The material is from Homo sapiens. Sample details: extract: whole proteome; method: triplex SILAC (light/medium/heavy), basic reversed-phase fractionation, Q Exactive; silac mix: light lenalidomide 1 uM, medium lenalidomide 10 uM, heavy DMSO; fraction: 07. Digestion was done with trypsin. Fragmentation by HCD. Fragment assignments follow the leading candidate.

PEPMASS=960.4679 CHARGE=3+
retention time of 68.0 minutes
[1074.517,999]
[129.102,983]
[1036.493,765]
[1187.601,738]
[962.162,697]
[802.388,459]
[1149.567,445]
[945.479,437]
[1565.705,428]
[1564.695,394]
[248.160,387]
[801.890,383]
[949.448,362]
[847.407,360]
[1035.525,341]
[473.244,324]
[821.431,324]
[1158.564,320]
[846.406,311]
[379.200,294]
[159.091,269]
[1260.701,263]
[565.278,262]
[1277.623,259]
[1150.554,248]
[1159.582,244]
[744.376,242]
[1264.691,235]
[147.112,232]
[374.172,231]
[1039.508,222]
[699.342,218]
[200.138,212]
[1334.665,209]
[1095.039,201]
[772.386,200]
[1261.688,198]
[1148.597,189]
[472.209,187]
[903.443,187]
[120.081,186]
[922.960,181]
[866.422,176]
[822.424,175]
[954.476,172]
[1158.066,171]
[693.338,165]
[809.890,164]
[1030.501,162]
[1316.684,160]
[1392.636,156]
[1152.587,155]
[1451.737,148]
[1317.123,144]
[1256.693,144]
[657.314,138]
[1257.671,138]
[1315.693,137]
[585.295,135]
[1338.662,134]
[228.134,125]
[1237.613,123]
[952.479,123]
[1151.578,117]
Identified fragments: y1 +K at 147.112, y2 +T at 248.160, y3 +M at 379.200, y4 +W at 565.278, y5 +Q at 693.338, y8 +GAQ at 949.448, y9 +S at 1036.493, y10 +L at 1149.567, y11 +Q at 1277.623, y12 +D at 1392.636, y14 +GD at 1564.695, y16 2+ +IK at 903.443, b4 at 472.209, b5 +I at 585.295, b6 +N at 699.342, b7 +F at 846.406, b8 +V at 945.479, b8 2+ at 473.244, b9 +E at 1074.517, b10 +I at 1187.601, b11 +K at 1315.693, b13 2+ +GD at 744.376, b14 2+ +D at 801.890, b21 2+ at 1158.066, y1-H2O at 129.102, precursor-H2O 3+ at 954.476, internal IN-CO at 200.138, internal IN at 228.134, imm F at 120.081, imm W at 159.091, b14 2+ 13C at 802.388, b21 2+ 13C at 1158.564, y14 13C at 1565.705
Proposed peptides:
1. GREEINFVEIKGDDQLSGAQQWMTK, 99%
Elemental formula: C124H195N35O42S
Calculated monoisotopic mass: 2878.3920 Da
Backbone bonds with an ion: 18 of 24
Protein: Proline-rich protein PRCC (PRCC, Q92733)
Residues: 404-428